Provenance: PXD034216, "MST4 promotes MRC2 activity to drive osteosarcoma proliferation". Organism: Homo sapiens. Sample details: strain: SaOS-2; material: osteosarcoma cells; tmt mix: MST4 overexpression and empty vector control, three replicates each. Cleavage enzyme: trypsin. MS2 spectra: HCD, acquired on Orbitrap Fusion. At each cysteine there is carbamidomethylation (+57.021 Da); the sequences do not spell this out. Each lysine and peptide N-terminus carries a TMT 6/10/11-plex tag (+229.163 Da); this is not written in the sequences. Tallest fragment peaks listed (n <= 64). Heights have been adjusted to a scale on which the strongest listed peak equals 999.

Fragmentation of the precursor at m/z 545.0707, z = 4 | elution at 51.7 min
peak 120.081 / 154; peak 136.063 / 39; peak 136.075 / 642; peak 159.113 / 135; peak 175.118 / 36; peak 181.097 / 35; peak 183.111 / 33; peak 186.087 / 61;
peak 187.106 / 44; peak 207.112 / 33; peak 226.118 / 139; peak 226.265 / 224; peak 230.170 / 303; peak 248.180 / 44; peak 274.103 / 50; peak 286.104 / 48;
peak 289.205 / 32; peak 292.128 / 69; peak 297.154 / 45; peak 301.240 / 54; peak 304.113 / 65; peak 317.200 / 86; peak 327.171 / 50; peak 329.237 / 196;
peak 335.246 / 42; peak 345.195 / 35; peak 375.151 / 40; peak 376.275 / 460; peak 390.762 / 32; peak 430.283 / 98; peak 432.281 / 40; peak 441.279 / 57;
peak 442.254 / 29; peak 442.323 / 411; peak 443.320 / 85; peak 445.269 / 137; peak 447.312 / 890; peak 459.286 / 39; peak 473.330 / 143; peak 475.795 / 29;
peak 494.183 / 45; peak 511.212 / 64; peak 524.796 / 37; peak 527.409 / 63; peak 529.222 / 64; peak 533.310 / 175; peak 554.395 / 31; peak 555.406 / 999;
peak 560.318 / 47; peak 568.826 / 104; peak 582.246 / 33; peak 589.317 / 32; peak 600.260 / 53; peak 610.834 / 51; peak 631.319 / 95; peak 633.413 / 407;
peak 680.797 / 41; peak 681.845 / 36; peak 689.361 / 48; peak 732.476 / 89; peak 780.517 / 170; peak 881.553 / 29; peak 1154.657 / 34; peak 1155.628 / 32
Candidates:
* VILPQTSDAYQVSVAK | confident
Calculated monoisotopic mass: 2176.2509 Da
Precursor error: +1.3 ppm
Matched intensity: 69%
Backbone bonds with an ion: 9 of 15
Species: Homo sapiens
Neutral mass: 2176.254 Da
Order not shown by the fragments: P4-Q5, T6-A9, Y10-Q11, S13-V14
Identified fragments: y1 = 376.275; y2 = 447.312; y4 = 633.413; y5 = 732.476; b1 = 329.237; b2 = 442.323; b3 = 555.406; b5 = 780.517; b9 = 1154.657; y2-NH3 = 430.283; a1 = 301.240; a3 = 527.409; internal VS-CO = 159.113; internal VS = 187.106; internal PQ = 226.118; internal SDA = 274.103; internal TSD-H2O = 286.104; internal YQ = 292.128; internal TSD = 304.113; internal TSDA = 375.151; internal PQTSD = 529.222; internal PQTSDA = 600.260; immonium Y = 136.075; tag ion = 230.170